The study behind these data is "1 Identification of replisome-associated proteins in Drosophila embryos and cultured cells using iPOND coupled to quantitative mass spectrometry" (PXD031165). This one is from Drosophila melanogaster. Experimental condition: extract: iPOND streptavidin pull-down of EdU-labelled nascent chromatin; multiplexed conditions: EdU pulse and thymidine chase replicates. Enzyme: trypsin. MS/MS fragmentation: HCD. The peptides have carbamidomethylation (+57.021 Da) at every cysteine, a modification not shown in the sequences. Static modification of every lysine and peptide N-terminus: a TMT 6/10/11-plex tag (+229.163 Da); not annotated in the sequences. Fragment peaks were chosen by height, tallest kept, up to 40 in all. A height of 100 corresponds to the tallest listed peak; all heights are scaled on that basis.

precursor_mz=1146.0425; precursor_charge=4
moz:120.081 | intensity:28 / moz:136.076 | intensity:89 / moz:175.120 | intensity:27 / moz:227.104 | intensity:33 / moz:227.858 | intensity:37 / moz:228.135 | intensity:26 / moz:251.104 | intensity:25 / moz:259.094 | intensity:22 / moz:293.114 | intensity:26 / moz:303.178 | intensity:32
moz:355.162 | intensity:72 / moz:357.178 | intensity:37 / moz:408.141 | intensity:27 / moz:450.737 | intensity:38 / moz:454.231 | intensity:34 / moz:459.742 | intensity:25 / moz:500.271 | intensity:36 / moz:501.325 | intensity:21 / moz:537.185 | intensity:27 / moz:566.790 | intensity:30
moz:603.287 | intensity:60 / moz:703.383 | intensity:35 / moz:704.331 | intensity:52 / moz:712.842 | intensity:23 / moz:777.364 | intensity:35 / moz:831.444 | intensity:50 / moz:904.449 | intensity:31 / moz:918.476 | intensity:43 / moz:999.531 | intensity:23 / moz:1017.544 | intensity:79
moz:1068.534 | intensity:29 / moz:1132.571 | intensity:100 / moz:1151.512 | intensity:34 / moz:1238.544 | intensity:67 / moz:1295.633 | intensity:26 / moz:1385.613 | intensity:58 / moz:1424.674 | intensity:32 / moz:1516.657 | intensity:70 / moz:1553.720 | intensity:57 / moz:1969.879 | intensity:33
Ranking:
1) ISASDQSVDYEEIIENLALYEPEQVMFSSCSLTGGGEQR 0.99
PTMs: only the fixed ones
Monoisotopic mass: 4580.1414 Da
Precursor error: -0.1 ppm
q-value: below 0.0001
Taxon: Drosophila melanogaster
Neutral mass: 4580.141 Da
Order not shown by the fragments: I1-A3, S4-D5, I13-E21, P22-V25, S29-C30, S31-L32, G34-E37
Assignments:
moz:120.081 | intensity:28 | annotation:F immonium / moz:136.076 | intensity:89 | annotation:Y immonium / moz:175.120 | intensity:27 | annotation:y1+ / moz:227.104 | intensity:33 | annotation:int(EP) / moz:227.858 | intensity:37 | annotation:none / moz:228.135 | intensity:26 | annotation:int(NL) / moz:251.104 | intensity:25 | annotation:none / moz:259.094 | intensity:22 | annotation:int(EE) / moz:293.114 | intensity:26 | annotation:int(YE) / moz:303.178 | intensity:32 | annotation:y2+
moz:355.162 | intensity:72 | annotation:int(PEQ) / moz:357.178 | intensity:37 | annotation:int(IEN) / moz:408.141 | intensity:27 | annotation:int(DYE) / moz:450.737 | intensity:38 | annotation:none / moz:454.231 | intensity:34 | annotation:int(PEQV) / moz:459.742 | intensity:25 | annotation:none / moz:500.271 | intensity:36 | annotation:none / moz:501.325 | intensity:21 | annotation:b3+ / moz:537.185 | intensity:27 | annotation:int(DYEE) / moz:566.790 | intensity:30 | annotation:none
moz:603.287 | intensity:60 | annotation:y6+ / moz:703.383 | intensity:35 | annotation:b5+ / moz:704.331 | intensity:52 | annotation:y7+ / moz:712.842 | intensity:23 | annotation:none / moz:777.364 | intensity:35 | annotation:none / moz:831.444 | intensity:50 | annotation:b6+ / moz:904.449 | intensity:31 | annotation:y9+ / moz:918.476 | intensity:43 | annotation:b7+ / moz:999.531 | intensity:23 | annotation:b8-H2O+ / moz:1017.544 | intensity:79 | annotation:b8+
moz:1068.534 | intensity:29 | annotation:none / moz:1132.571 | intensity:100 | annotation:b9+ / moz:1151.512 | intensity:34 | annotation:y11+ / moz:1238.544 | intensity:67 | annotation:y12+ / moz:1295.633 | intensity:26 | annotation:b10+ / moz:1385.613 | intensity:58 | annotation:y13+ / moz:1424.674 | intensity:32 | annotation:b11+ / moz:1516.657 | intensity:70 | annotation:y14+ / moz:1553.720 | intensity:57 | annotation:b12+ / moz:1969.879 | intensity:33 | annotation:y18+